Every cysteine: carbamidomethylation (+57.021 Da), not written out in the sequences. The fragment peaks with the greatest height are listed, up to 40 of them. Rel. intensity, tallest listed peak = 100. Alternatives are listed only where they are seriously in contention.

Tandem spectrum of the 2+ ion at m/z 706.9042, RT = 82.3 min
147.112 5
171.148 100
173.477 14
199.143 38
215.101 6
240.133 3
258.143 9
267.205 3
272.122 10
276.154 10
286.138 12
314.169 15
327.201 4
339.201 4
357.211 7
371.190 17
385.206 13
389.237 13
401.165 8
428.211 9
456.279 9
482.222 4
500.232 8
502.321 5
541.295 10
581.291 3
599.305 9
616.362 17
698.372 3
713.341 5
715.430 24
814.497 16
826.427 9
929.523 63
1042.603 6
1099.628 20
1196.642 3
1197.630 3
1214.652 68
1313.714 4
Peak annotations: 147.11 -> y1, 276.15 -> y2, 389.24 -> y3, 502.32 -> y4, 616.36 -> y5, 715.43 -> y6, 814.50 -> y7, 929.52 -> y8, 1042.60 -> y9, 1099.63 -> y10, 1214.65 -> y11, 1313.71 -> y12, 199.14 -> b2, 314.17 -> b3, 371.19 -> b4, 599.31 -> b6, 698.37 -> b7, 258.14 -> y2-H2O, 1196.64 -> y11-H2O, 1197.63 -> y11-NH3, 581.29 -> b6-H2O, 171.15 -> a2, 215.10 -> VD internal, 272.12 -> VDG internal, 286.14 -> DGI internal, 327.20 -> VNI internal, 385.21 -> VDGI internal, 401.17 -> DGID internal, 428.21 -> DVVN internal
Match: VVDGIDVVNIIEK [99%]
Modifications: none | Share of listed intensity explained: 87% | Backbone bonds with an ion: 12 of 12 | Organism: Labeo rohita | Order not shown by the fragments: none

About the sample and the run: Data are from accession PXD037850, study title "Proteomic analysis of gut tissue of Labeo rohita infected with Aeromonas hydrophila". Sample: Labeo rohita. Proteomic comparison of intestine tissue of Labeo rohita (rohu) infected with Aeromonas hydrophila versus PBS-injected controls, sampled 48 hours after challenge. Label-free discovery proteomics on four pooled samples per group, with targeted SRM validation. The peptides come from proteins digested with trypsin. Tandem mass spectra were obtained on Orbitrap Fusion by means of HCD fragmentation.